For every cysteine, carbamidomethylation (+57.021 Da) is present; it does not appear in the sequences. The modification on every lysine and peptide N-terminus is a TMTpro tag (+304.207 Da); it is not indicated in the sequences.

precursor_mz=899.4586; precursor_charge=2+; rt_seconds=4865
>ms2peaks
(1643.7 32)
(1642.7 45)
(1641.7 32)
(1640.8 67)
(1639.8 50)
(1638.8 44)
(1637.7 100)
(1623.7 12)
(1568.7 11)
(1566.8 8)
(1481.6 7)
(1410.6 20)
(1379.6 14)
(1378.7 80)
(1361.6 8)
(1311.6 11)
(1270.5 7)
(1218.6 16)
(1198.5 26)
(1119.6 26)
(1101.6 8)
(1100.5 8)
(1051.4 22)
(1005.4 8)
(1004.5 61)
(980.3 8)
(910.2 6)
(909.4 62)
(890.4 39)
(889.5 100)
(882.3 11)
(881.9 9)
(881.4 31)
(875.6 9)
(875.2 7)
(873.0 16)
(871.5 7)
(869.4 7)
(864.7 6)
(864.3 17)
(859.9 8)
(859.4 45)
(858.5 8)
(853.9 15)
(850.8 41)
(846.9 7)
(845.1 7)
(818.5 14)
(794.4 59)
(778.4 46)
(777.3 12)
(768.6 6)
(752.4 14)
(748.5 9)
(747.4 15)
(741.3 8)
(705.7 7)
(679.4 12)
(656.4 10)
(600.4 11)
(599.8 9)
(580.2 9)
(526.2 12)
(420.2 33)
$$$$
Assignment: DCVDDAAFLVAAAR [near certain]
Formula: C71[13C]7H125N19[15N]2O25S
Precursor mass error: -1.4 ppm
Explained intensity: 47%
Backbone bonds with an ion: 12 of 13
Protein: Malonyl CoA-acyl carrier protein transacylase (KY5_7338, A0A291QLG2)
Residues: 860-873
Taxon: Streptomyces formicae
Fragment matches: 420.2 = b1, 580.2 = b2, 600.4 = y6, 679.4 = b3, 747.4 = y7, 748.5 = y7 iso1, 777.3 = b4-17, 794.4 = b4, 818.5 = y8, 871.5 = y9-18, 881.4 = a5, 889.5 = y9, 909.4 = b5, 910.2 = b5 iso1, 980.3 = b6, 1004.5 = y10, 1005.4 = y10 iso1, 1051.4 = b7, 1119.6 = y11, 1198.5 = b8, 1218.6 = y12, 1311.6 = b9, 1361.6 = y13-17, 1378.7 = y13, 1379.6 = y13 iso1, 1410.6 = b10, 1481.6 = b11, 1623.7 = b13

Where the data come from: The analysed material came from Streptomyces formicae. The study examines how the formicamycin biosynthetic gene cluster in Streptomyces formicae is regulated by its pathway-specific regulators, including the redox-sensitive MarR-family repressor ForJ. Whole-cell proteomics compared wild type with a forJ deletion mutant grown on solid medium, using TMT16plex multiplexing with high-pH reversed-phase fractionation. Experimental condition: material: whole-cell biomass; medium: SFM agar; time: 5 days growth. Protein cleavage by trypsin. Spectra were acquired by CID fragmentation; the instrument was Orbitrap Eclipse. Fragment tolerance: 0.5 m/z.